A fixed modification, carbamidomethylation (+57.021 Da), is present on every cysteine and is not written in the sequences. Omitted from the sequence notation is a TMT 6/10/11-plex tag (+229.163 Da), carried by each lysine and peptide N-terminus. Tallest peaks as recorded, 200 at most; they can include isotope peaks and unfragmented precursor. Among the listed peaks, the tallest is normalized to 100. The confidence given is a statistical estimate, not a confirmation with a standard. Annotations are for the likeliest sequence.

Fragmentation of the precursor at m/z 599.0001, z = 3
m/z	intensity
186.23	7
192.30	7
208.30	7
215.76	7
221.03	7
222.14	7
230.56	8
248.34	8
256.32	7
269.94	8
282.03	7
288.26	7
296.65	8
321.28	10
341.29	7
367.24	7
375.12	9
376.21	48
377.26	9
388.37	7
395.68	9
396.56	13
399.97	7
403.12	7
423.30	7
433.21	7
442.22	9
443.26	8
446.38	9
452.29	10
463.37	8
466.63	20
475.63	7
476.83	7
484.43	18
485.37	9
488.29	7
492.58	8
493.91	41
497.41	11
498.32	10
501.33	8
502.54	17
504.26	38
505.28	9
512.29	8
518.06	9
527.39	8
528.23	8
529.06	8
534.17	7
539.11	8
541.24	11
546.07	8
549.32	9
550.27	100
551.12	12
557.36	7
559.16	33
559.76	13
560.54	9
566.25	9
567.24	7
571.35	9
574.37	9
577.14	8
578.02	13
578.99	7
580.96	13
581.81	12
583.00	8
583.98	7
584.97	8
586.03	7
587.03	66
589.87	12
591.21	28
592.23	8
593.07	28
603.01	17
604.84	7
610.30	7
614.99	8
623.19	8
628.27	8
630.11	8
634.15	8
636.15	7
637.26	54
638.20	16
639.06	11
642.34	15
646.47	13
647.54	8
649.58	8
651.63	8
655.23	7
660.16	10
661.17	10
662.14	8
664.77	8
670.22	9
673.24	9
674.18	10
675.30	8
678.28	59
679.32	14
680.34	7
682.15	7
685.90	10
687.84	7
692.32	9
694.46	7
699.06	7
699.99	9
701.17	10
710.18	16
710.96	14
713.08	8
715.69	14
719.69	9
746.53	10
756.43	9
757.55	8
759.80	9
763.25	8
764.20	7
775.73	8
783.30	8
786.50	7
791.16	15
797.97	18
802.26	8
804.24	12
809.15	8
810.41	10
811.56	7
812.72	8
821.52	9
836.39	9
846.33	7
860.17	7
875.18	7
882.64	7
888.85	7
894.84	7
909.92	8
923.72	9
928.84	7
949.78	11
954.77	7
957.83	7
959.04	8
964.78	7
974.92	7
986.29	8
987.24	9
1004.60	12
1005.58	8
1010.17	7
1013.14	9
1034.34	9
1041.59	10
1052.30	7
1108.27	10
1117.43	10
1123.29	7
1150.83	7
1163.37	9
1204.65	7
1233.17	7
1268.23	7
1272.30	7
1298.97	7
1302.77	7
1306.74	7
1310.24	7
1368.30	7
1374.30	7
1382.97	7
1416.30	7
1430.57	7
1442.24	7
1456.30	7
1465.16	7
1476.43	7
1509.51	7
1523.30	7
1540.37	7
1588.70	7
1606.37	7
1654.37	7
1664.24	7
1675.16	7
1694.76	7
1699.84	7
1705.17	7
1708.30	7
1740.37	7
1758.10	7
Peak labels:
mz,ion
376.21,y1 +K
504.26,y2 +Q
591.21,y3 +S
678.28,y4 +S
497.41,y7++ +TTI
673.24,b4
802.26,b5 +E
452.29,b6++ +T
1117.43,b8 +TI
559.16,b8++
1204.65,b9 +S
603.01,b9++
646.47,b10++ +S
710.18,b11++ +Q
655.23,b4-H2O
493.91,b7-H2O++
550.27,b8-H2O++
637.26,b10-H2O++
403.12,a2
593.07,prec-H2O+++
377.26,y1 iso1
505.28,y2 iso1
592.23,y3 iso1
679.32,y4 iso1
Possible sequences:
1. SNIEETTISSQK (very strong)
Modifications: only the fixed ones
Error: +0.5 ppm
Share of listed intensity explained: 27%
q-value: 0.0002
From protein: Alpha-internexin (INA, Q16352)
Precursor neutral mass: 1793.978 Da
Order taken from the database: S1-E4, T7-I8

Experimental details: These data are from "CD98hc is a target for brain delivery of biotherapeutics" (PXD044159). The sample was obtained from Homo sapiens. The study engineers an Fc-based transport vehicle binding CD98hc (SLC3A2) to carry antibodies across the blood-brain barrier, and characterises its kinetics and biodistribution in knock-in mice and cynomolgus monkeys. These runs are TMT-multiplexed proteomics of isolated brain vessels (capillaries), likely used to profile membrane transporter targets such as CD98hc at the blood-brain barrier. The runs are two TMT sets, each split into 8 high-pH fractions. Proteolysis was carried out with trypsin. The instrument in this experiment was Orbitrap Fusion; ions were fragmented by CID. The fragment scans are low resolution (about ±0.5 m/z).